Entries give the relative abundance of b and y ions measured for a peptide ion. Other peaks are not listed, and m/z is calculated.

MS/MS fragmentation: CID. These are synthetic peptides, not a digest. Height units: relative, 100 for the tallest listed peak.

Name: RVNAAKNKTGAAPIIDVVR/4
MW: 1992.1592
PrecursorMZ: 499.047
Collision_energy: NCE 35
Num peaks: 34
175.119 1 y1+
256.651 4 b5++
274.187 5 y2+
301.187 14 y5++
320.698 2 b6++
370.220 2 b3+
371.216 1 b11+++
373.256 18 y3+
377.720 2 b7++
394.895 8 b12+++
406.255 69 y7++
427.246 53 b13+++
441.257 16 b4+
464.941 70 b14+++
477.293 2 y9++
488.283 50 y4+
512.294 8 b5+
540.978 32 b16+++
556.327 7 y11++
574.000 7 b17+++
591.839 58 b12++
601.367 66 y5+
613.027 1 y18+++
640.389 9 b6+
677.396 3 y13++
696.907 100 b14++
714.451 9 y6+
741.444 2 y14++
753.449 5 b15++
754.432 2 b7+
810.963 2 b16++
811.504 14 y7+
812.481 7 y16++
882.541 1 y8+

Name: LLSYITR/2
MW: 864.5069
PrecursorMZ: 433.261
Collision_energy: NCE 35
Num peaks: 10
227.175 28 b2+
276.167 3 y2+
314.207 4 b3+
320.177 1 y5++
389.251 6 y3+
477.271 1 b4+
552.314 7 y4+
590.355 1 b5+
639.346 100 y5+
752.430 3 y6+

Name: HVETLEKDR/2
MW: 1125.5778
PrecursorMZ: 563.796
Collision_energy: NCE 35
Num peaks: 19
175.119 15 y1+
237.135 39 b2+
290.146 9 y2+
330.687 15 y5++
366.177 21 b3+
418.241 27 y3+
419.227 15 b7++
445.733 12 y7++
476.740 12 b8++
495.267 48 y8++
547.283 48 y4+
580.309 12 b5+
660.367 9 y5+
709.352 18 b6+
761.415 45 y6+
837.446 9 b7+
890.458 100 y7+
952.473 33 b8+
989.526 36 y8+

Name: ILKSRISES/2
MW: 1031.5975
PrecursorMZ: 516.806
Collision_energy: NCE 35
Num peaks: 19
227.175 11 b2+
235.092 2 y2+
322.124 2 y3+
355.270 3 b3+
356.247 2 b6++
399.763 5 b7++
403.722 100 y7++
435.209 3 y4+
442.302 4 b4+
460.264 49 y8++
464.285 58 b8++
591.310 7 y5+
598.404 6 b5+
678.342 54 y6+
711.488 9 b6+
798.520 6 b7+
806.437 78 y7+
919.521 7 y8+
927.562 4 b8+

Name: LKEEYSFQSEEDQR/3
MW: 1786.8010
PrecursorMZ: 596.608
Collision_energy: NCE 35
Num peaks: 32
175.119 1 y1+
242.186 7 b2+
303.178 37 y2+
338.648 3 y5++
371.229 3 b3+
382.164 11 y6++
418.204 20 y3+
446.194 16 y7++
449.221 9 b7++
500.271 13 b4+
513.251 30 b8++
519.728 14 y8++
547.247 60 y4+
556.767 20 b9++
563.244 23 y9++
621.288 13 b10++
644.776 18 y10++
663.335 29 b5+
676.290 39 y5+
685.809 14 b11++
709.297 2 y11++
743.323 30 b12++
750.367 19 b6+
763.322 100 y6+
773.818 10 y12++
807.352 3 b13++
837.866 2 y13++
891.380 12 y7+
897.435 32 b7+
1025.494 13 b8+
1112.526 3 b9+
1241.568 1 b10+

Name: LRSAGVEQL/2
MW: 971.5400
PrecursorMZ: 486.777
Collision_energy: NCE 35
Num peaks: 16
243.145 12 b5++
260.160 14 y2+
270.192 8 b2+
292.679 1 b6++
357.224 14 b3+
389.203 17 y3+
421.230 100 b8++
428.262 8 b4+
430.235 6 y8++
545.293 3 y5+
584.352 50 b6+
616.330 2 y6+
703.362 7 y7+
713.394 36 b7+
841.453 14 b8+
859.463 1 y8+

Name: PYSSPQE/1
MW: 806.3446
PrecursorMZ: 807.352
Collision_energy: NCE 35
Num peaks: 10
261.123 2 b2+
276.119 5 y2+
348.155 1 b3+
373.172 100 y3+
435.187 6 b4+
460.204 14 y4+
532.240 3 b5+
547.236 3 y5+
660.299 18 b6+
710.299 3 y6+

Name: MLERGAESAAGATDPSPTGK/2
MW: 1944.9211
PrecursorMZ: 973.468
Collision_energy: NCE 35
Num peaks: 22
402.235 12 y4+
489.267 2 y5+
530.276 1 b4+
586.320 58 y6+
587.297 16 b5+
701.346 2 y7+
787.377 8 b7+
802.394 3 y8+
873.431 2 y9+
874.409 2 b8+
900.415 1 b19++
930.453 6 y10+
945.446 3 b9+
1001.490 2 y11+
1016.483 5 b10+
1072.527 1 y12+
1073.504 2 b11+
1144.542 5 b12+
1159.559 4 y13+
1245.589 3 b13+
1360.616 100 b14+
1544.701 5 b16+

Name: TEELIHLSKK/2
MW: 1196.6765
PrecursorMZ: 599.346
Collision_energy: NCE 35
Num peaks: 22
231.098 48 b2+
275.208 7 y2+
306.695 2 y5++
360.140 50 b3+
362.240 30 y3+
363.237 5 y6++
419.779 4 y7++
473.224 44 b4+
475.324 94 y4+
484.300 86 y8++
526.293 7 b9++
548.822 17 y9++
586.308 12 b5+
612.383 100 y5+
723.367 36 b6+
725.467 88 y6+
836.451 49 b7+
838.551 60 y7+
923.483 27 b8+
967.594 74 y8+
1051.578 48 b9+
1096.636 2 y9+

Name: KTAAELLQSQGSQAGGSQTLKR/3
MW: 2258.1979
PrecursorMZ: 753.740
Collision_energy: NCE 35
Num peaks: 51
301.187 1 b3+
303.214 3 y2+
372.224 2 b4+
395.233 3 y7++
416.298 3 y3+
423.743 7 y8++
459.262 6 y9++
471.766 2 b9++
501.267 7 b5+
517.346 6 y4+
523.291 3 y10++
535.796 3 b10++
564.306 3 b11++
566.807 6 y11++
595.318 12 y12++
607.822 2 b12++
614.351 13 b6+
645.404 6 y5+
659.347 4 y13++
671.852 2 b13++
702.863 24 y14++
707.370 6 b14++
727.435 17 b7+
732.436 9 y6+
735.881 27 b15++
766.892 8 y15++
789.458 10 y7+
807.908 1 b17++
823.434 29 y16++
846.479 38 y8+
855.493 13 b8+
871.937 8 b18++
879.977 26 y17++
917.516 27 y9+
922.461 3 b19++
942.525 4 b9+
944.498 29 y18++
979.003 2 b20++
980.016 21 y19++
1015.535 59 y20++
1043.050 3 b21++
1045.575 7 y10+
1066.059 100 y21++
1070.584 8 b10+
1127.605 3 b11+
1132.607 3 y11+
1189.628 6 y12+
1214.638 3 b12+
1317.687 1 y13+
1404.719 3 y14+
1413.733 2 b14+

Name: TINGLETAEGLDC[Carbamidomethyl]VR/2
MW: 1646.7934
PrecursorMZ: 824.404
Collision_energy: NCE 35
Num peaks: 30
274.187 3 y2+
329.182 7 b3+
386.203 6 b4+
434.218 24 y3+
460.219 1 y8++
499.287 9 b5+
549.245 63 y4+
575.264 2 y10++
628.330 16 b6+
631.806 1 y11++
660.317 3 y12++
662.329 13 y5+
717.338 70 y13++
719.350 100 y6+
729.378 9 b7+
773.880 2 y14++
800.415 18 b8+
848.393 63 y7+
919.430 45 y8+
929.457 21 b9+
986.479 7 b10+
1020.478 83 y9+
1099.563 22 b11+
1149.521 89 y10+
1214.590 11 b12+
1262.604 15 y11+
1319.626 17 y12+
1374.621 4 b13+
1433.669 13 y13+
1473.689 16 b14+